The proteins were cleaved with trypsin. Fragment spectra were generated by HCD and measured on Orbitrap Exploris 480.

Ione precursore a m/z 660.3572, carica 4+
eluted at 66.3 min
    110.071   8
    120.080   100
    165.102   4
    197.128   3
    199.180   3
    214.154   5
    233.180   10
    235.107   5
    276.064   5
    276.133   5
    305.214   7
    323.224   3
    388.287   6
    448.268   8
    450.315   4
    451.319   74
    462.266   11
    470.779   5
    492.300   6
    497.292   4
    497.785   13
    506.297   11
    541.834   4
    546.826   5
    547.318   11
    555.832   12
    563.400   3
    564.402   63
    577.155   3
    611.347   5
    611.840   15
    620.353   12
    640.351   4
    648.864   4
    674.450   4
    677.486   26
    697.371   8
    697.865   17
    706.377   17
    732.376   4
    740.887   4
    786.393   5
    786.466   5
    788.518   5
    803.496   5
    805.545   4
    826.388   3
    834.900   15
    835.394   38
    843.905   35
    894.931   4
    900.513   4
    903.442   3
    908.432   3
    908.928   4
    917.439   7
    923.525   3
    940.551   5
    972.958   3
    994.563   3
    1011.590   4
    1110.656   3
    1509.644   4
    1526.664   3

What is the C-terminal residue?
Lysine, written K.

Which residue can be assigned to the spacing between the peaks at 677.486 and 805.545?
The spacing of 128.059 matches glutamine (Q), whose residue mass is 128.059.

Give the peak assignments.
110.07 = Imm-H | 120.08 = Imm-F | 214.15 = a2 | 276.06 = int(DC[Carbamidomethyl]) | 276.13 = int(FQ) | 305.21 = cleaved tag | 451.32 = y1 | 462.27 = b5-NH3^2 | 470.78 = b5^2 | 497.29 = b6-H2O^2 | 497.79 = b6-NH3^2 | 506.30 = b6^2 | 546.83 = b7-H2O^2 | 547.32 = b7-NH3^2 | 555.83 = b7^2 | 564.40 = y2 | 611.35 = b8-H2O^2 | 611.84 = b8-NH3^2 | 620.35 = b8^2 | 640.35 = b9-NH3^2 | 648.86 = b9^2 | 674.45 = b3 | 677.49 = y3 | 697.37 = b10-H2O^2 | 697.87 = b10-NH3^2 | 706.38 = b10^2 | 786.39 = b11^2 | 786.47 = b4-NH3 | 788.52 = y4-NH3 | 803.50 = b4 | 805.55 = y4 | 834.90 = b12-H2O^2 | 835.39 = b12-NH3^2 | 843.91 = b12^2 | 908.43 = b13-H2O^2 | 908.93 = b13-NH3^2 | 917.44 = b13^2 | 923.53 = b5-NH3 | 940.55 = b5 | 972.96 = b14-NH3^2 | 994.56 = b6-NH3 | 1011.59 = b6 | 1110.66 = b7

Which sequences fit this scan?
QLK[TMTpro]EHAVEGDC[Carbamidomethyl]DFQLLK[TMTpro]
Assignment confidence: 0.99

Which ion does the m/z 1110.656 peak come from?
What appears at m/z 1110.656 is b7, namely the first 7 residues (QLKEHAV), charge 1+.

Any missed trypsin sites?
Missed after K3; count 1.